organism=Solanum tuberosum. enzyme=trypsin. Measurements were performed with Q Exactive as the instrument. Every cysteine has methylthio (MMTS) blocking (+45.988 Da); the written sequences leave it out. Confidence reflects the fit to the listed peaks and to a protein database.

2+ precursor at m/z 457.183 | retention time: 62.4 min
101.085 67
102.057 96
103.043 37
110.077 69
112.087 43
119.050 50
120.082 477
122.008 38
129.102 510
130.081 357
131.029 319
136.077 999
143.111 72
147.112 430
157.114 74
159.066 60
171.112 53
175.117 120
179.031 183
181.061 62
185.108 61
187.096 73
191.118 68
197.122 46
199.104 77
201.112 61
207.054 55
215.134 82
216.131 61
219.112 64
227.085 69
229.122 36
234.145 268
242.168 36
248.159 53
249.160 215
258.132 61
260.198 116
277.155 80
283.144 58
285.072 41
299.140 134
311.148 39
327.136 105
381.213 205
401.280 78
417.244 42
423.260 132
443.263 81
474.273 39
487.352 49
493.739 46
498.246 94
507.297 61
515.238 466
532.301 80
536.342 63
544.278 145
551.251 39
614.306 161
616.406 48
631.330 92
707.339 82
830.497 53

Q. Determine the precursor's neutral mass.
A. Neutral mass = 2 × (m/z − 1.00728) = 912.351 Da.

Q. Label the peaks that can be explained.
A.
147.112,y1
234.145,y2
381.213,y3
544.278,y4
707.339,y5
129.102,y1-H2O
216.131,y2-H2O
179.031,a2
120.082,immonium F
136.077,immonium Y

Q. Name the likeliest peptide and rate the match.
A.
1. GCYYFSK (fairly high, 95%)

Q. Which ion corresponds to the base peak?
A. What appears at m/z 136.077 is immonium Y, namely the immonium ion of tyrosine.

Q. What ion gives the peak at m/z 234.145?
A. For m/z 234.145, the assignment is y2: the last 2 residues (SK), charge 1+.

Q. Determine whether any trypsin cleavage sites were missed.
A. No, none.